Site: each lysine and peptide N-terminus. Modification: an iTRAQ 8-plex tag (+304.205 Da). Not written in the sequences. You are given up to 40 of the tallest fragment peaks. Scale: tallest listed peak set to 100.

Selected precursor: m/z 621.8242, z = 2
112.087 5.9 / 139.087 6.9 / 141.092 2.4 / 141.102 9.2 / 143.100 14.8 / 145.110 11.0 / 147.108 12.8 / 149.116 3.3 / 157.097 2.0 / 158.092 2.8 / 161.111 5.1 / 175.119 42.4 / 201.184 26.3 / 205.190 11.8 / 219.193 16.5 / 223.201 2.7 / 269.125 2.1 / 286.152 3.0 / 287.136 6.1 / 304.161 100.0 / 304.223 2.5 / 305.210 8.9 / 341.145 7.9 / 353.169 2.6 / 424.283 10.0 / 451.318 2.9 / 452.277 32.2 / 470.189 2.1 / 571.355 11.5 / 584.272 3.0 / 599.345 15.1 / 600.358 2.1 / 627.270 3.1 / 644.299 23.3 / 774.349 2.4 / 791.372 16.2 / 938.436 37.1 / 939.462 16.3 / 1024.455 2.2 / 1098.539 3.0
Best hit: FFPAGDER
Probability: 95%
Precursor mass error: -0.7 ppm | Measured neutral mass: 1241.634 Da | Order not shown by the fragments: P3-D6
Interpreted peaks: 304.161 -> y2, 175.119 -> y1, 452.277 -> b1, 644.299 -> y6, 791.372 -> y7, 599.345 -> b2, 571.355 -> a2, 424.283 -> a1, 305.210 -> cleaved tag, 341.145 -> int PAGD, 287.136 -> y2-NH3, 112.087 -> immonium R-NH3, 627.270 -> y6-NH3, 286.152 -> y2-H2O, 158.092 -> y1-NH3, 774.349 -> y7-NH3, 470.189 -> int PAGDE

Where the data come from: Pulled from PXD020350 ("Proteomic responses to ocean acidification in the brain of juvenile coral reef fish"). The sample was taken from Acanthochromis polyacanthus. The study examines how elevated CO2 (short-term, long-term developmental and inter-generational exposure) affects the brain proteome of 5-week-old juvenile spiny damselfish whose parents were either behaviourally sensitive or tolerant to elevated CO2. Pools of three brains per treatment and parental phenotype were labelled with iTRAQ 8-plex, giving two experiments (two family lines) each mixing four CO2 treatments for two parental phenotypes. Whole brain proteins from AllPrep flow-through, acetone precipitated, urea lysis, trypsin digestion, Sep-Pak desalting, iTRAQ 8-plex labelling of pooled samples, SCX fractionation into 15 fractions, nanoLC-MS/MS on Q Exactive HF, positive mode, top-10 HCD, three technical replicates. Experimental condition: material: whole brain; time: juvenile, 5 weeks old; extract: protein, tryptic peptides, SCX fractionated; mixed channels: control and elevated CO2 (short-term, long-term, inter-generational) for sensitive and tolerant parental phenotypes. For digestion, trypsin was used. Spectrometer: Q Exactive HF.